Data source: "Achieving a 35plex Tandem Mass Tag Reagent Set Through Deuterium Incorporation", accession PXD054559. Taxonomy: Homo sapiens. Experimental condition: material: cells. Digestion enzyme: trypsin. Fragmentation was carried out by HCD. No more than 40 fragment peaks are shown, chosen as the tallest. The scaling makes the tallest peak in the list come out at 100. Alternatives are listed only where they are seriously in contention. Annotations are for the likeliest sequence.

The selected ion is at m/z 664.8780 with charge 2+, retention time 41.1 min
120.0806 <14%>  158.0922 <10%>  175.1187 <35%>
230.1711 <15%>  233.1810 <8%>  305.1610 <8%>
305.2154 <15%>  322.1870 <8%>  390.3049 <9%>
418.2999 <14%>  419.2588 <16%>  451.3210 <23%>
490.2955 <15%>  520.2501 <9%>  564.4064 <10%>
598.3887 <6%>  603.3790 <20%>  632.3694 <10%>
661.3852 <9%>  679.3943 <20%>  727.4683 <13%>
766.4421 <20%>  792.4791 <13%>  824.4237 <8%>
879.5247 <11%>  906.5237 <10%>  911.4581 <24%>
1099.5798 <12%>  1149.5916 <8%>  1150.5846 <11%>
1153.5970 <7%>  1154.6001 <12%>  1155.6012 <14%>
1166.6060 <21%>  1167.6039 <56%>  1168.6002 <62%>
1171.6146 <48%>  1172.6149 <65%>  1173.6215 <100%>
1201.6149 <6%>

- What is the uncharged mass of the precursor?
  It comes to 1327.741 Da, via (m/z − 1.00728) × 2.

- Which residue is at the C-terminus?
  R, arginine.

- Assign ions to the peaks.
  175.1187 y1 +R, 322.1870 y2 +F, 824.4237 y7, 911.4581 y8 +S, 418.2999 b1 +(+304.21)-I, 679.3943 b4 +SSS, 792.4791 b5 +L, 906.5237 b6 +N, 158.0922 y1-NH3, 305.1610 y2-NH3, 520.2501 y4-NH3, 661.3852 b4-H2O, 390.3049 a1, 120.0806 F immonium, 305.2154 tag ion

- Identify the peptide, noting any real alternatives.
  {"(+304.21)-ISSSLNTFR": "99%"}

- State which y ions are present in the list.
  y1, y2, y7 and y8.

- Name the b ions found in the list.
  b1, b4, b5 and b6.